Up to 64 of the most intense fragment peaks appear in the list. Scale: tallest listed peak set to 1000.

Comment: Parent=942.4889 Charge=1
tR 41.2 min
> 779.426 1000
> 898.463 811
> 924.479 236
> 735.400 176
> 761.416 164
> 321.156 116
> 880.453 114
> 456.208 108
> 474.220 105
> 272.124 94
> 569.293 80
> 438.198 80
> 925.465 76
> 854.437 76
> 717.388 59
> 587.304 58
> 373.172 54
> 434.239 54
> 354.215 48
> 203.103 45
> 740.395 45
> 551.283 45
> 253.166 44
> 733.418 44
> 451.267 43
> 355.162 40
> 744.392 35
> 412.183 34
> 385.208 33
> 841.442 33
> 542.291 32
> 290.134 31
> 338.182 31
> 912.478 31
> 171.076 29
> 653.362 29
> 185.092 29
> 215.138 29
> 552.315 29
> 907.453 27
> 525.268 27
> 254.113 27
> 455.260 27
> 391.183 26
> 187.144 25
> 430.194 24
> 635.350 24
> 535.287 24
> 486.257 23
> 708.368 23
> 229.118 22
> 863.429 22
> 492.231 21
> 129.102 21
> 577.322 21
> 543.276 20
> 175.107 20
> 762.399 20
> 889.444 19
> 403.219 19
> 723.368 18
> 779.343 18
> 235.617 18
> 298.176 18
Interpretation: TTSTTLRY (confidence 99%)
Modified residues: none; Elemental formula: C40H67N11O15; Monoisotopic mass: 941.4818 Da; Mass error: -0.2 ppm; Bond coverage: 7 of 7; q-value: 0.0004; Observed mass: 941.482 Da
Ions assigned:
> 779.426 1000 (unknown)
> 898.463 811 (unknown)
> 924.479 236 (precursor-H2O)
> 735.400 176 (unknown)
> 761.416 164 (b7)
> 321.156 116 (unknown)
> 880.453 114 (unknown)
> 456.208 108 (unknown)
> 474.220 105 (b5-H2O)
> 272.124 94 (unknown)
> 569.293 80 (unknown)
> 438.198 80 (unknown)
> 925.465 76 (precursor-NH3)
> 854.437 76 (unknown)
> 717.388 59 (unknown)
> 587.304 58 (b6-H2O)
> 373.172 54 (b4-H2O)
> 434.239 54 (unknown)
> 354.215 48 (unknown)
> 203.103 45 (b2)
> 740.395 45 (y6)
> 551.283 45 (unknown)
> 253.166 44 (unknown)
> 733.418 44 (a7)
> 451.267 43 (y3)
> 355.162 40 (unknown)
> 744.392 35 (b7-NH3)
> 412.183 34 (unknown)
> 385.208 33 (unknown)
> 841.442 33 (y7)
> 542.291 32 (unknown)
> 290.134 31 (b3)
> 338.182 31 (y2)
> 912.478 31 (unknown)
> 171.076 29 (unknown)
> 653.362 29 (y5)
> 185.092 29 (unknown)
> 215.138 29 (unknown)
> 552.315 29 (y4)
> 907.453 27 (unknown)
> 525.268 27 (unknown)
> 254.113 27 (unknown)
> 455.260 27 (unknown)
> 391.183 26 (b4)
> 187.144 25 (unknown)
> 430.194 24 (unknown)
> 635.350 24 (y5-H2O)
> 535.287 24 (y4-NH3)
> 486.257 23 (unknown)
> 708.368 23 (unknown)
> 229.118 22 (unknown)
> 863.429 22 (unknown)
> 492.231 21 (b5)
> 129.102 21 (unknown)
> 577.322 21 (unknown)
> 543.276 20 (unknown)
> 175.107 20 (a2)
> 762.399 20 (unknown)
> 889.444 19 (unknown)
> 403.219 19 (internal-STTL)
> 723.368 18 (y6-NH3)
> 779.343 18 (unknown)
> 235.617 18 (unknown)
> 298.176 18 (unknown)

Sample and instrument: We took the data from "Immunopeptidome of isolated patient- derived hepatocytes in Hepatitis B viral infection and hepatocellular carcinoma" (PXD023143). Derived from Homo sapiens. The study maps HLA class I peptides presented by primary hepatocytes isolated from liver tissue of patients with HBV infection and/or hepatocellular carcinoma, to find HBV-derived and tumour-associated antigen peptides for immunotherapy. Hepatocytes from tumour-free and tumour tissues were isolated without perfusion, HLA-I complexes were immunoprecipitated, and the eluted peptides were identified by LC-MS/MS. The sample: extract: HLA-I bound peptides (immunoprecipitation). No protease was added before measurement. Tandem mass spectra were obtained on Orbitrap Fusion Lumos by means of HCD fragmentation.